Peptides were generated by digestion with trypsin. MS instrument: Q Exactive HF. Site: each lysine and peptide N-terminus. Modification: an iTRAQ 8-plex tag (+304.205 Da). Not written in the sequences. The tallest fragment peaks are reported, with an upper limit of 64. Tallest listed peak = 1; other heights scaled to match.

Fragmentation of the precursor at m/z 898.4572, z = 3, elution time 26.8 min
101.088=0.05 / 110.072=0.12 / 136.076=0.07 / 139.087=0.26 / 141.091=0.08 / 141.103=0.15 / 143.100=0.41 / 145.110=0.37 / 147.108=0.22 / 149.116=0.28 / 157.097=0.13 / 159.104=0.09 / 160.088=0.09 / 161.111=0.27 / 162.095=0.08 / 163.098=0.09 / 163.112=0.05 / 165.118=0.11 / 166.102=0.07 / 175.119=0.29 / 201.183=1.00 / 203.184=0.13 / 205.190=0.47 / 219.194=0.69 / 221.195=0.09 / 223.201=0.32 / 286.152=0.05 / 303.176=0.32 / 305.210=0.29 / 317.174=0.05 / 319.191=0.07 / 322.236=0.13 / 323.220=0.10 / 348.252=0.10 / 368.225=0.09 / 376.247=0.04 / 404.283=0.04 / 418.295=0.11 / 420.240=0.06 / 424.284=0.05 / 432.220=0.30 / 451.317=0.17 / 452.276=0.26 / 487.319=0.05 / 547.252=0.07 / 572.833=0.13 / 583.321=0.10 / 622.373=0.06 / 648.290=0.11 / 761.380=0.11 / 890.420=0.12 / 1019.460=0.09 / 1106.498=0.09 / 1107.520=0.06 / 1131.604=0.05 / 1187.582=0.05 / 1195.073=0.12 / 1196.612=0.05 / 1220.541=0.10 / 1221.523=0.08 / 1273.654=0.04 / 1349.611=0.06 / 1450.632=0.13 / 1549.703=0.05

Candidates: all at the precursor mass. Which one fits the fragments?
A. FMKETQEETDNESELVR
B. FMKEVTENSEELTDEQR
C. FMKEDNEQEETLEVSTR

Candidate B.

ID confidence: 0.99
Annotated peaks: 175.12 y1, 286.15 y2-NH3, 303.18 y2, 305.21 cleaved tag, 424.28 a1, 432.22 y3, 452.28 b1, 547.25 y4, 572.83 b4++, 583.32 b2, 622.37 b5++, 648.29 y5, 761.38 y6, 890.42 y7, 1019.46 y8, 1106.50 y9, 1187.58 b15-NH3++, 1220.54 y10, 1450.63 y12, 1549.70 y13